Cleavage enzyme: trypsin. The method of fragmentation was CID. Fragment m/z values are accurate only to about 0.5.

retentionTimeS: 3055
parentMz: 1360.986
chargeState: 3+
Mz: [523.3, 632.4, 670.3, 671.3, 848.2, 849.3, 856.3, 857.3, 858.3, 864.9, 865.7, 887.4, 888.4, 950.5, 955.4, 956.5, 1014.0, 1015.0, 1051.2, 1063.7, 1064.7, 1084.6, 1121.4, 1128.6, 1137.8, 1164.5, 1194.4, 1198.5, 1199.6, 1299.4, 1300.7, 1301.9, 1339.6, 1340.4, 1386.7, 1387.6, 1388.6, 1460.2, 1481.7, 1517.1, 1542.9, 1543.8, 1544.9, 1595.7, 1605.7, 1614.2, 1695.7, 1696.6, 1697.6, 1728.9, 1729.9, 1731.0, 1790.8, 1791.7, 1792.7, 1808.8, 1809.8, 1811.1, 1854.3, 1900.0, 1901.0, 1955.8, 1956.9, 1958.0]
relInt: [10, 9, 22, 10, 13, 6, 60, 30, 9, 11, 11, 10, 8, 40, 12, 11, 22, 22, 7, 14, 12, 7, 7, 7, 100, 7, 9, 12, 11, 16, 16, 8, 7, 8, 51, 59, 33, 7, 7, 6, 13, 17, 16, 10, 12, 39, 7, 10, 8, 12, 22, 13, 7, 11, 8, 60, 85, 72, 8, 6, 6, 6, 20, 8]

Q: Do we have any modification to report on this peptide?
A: The answer is yes: a TMT 6/10/11-plex tag on the N-terminus and a TMT 6/10/11-plex tag on K34.

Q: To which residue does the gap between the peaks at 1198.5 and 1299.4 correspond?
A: Observed difference: 100.9. Matching residue: threonine (T). Residue mass: 101.0.

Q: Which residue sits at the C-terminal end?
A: Lysine [K].

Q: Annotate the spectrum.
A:
| m/z | ion |
|---|---|
| 523.3 | y2 +FK[TMT6plex] |
| 670.3 | y3 +F |
| 856.3 | y5 +GE |
| 955.4 | y6 +V |
| 1198.5 | y8 +DQ |
| 1299.4 | y9 +T |
| 1386.7 | y10 +S |
| 1542.9 | y12 +GV |
| 1728.9 | y14 +GE |
| 864.9 | y14(2+) |
| 950.5 | y16(2+) +GL |
| 1014.0 | y17(2+) +Q |
| 1063.7 | y18(2+) +V |
| 632.4 | b4 |
| 848.2 | b6 +SE |
| 1164.5 | b9 +SDN |
| 1695.7 | b14 |
| 1808.8 | b15 +I |
| 1955.8 | b16 +F |
| 1790.8 | b15-18 |
| 1791.7 | b15-17 |
| 671.3 | y3+i |
| 849.3 | b6+i |
| 857.3 | y5+i |
| 1199.6 | y8+i |
| 1792.7 | b15-17+i |

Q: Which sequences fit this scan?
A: [TMT6plex]-TDADSESDNSDNNTIFVQGLGEGVSTDQVGEFFK[TMT6plex] - firm, 99%

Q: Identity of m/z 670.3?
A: m/z 670.3 is y3: the last 3 residues (FFK), charge 1+.

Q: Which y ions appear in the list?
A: y2, y3, y5, y6, y8, y9, y10, y12, y14, y16, y17 and y18.